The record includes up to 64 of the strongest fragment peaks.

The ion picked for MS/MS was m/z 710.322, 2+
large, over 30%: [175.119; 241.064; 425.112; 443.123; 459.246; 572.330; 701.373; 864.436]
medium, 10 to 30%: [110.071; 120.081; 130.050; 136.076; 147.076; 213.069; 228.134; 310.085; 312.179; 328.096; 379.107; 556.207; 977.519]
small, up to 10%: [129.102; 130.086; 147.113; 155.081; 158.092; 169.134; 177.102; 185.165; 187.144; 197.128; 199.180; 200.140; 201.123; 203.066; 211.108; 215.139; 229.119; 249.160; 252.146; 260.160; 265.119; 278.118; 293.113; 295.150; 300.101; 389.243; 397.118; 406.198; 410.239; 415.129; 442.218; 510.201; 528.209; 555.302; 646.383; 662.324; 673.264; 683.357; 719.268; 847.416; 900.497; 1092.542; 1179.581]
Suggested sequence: C(+39.99)PSDLYELFHR
Est. probability: 75%
Observed mass: 1418.629 Da
Peaks accounted for:
110.071 → imm. H
120.081 → imm. F
136.076 → imm. Y
158.092 → y1-NH3
175.119 → y1
201.123 → internal DL-CO
203.066 → internal SD
213.069 → a2
229.119 → internal DL
241.064 → b2
265.119 → internal YE-CO
293.113 → internal YE
295.150 → y2-NH3
300.101 → a3
310.085 → b3-H2O
312.179 → y2
328.096 → b3
406.198 → internal LYE
415.129 → a4
425.112 → b4-H2O
442.218 → y3-NH3
443.123 → b4
459.246 → y3
528.209 → a5
555.302 → y4-NH3
556.207 → b5
572.330 → y4
683.357 → y5-H2O
701.373 → y5
719.268 → b6
847.416 → y6-NH3
864.436 → y6
977.519 → y7
1092.542 → y8
1179.581 → y9

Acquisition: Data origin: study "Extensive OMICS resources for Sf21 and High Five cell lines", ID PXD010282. Species in the dataset: Spodoptera frugiperda and Trichoplusia ni. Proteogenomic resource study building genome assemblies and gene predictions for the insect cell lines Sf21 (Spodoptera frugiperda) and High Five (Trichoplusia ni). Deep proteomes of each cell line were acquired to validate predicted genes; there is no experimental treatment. The sample: strain: Sf21; material: cells; extract: tryptic peptides, high pH reversed-phase prefractionated; method: MaxQuant Andromeda peak list, HCD FTMS. Digestion protease: trypsin. Multiply charged fragments may be listed at their singly charged m/z, since the data were charge-deconvoluted.